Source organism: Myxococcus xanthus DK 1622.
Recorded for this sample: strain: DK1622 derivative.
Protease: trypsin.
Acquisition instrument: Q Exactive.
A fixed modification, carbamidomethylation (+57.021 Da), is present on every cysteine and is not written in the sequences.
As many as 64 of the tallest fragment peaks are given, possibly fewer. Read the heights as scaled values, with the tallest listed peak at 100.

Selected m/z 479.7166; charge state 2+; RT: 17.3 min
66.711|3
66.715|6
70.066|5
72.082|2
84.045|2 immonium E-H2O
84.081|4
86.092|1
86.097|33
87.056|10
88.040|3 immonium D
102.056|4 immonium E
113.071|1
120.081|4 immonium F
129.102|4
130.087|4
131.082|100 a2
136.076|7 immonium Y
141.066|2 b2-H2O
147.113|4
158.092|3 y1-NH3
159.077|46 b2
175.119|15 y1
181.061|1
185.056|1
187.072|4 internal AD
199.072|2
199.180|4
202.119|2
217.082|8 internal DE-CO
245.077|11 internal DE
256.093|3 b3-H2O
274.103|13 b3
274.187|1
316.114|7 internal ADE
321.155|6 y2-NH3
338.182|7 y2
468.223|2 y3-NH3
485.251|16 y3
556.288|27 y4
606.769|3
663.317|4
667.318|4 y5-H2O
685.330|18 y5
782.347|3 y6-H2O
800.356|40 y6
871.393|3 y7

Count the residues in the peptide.
Length: 8 residues.

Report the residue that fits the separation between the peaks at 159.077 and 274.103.
The residue mass of aspartate (D) is 115.027, which matches the gap of 115.026.

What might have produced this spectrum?
SADEAFYR
Probability: 0.99

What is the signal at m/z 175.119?
mz=175.119; ion=y1; description=the last residue (R), charge 1+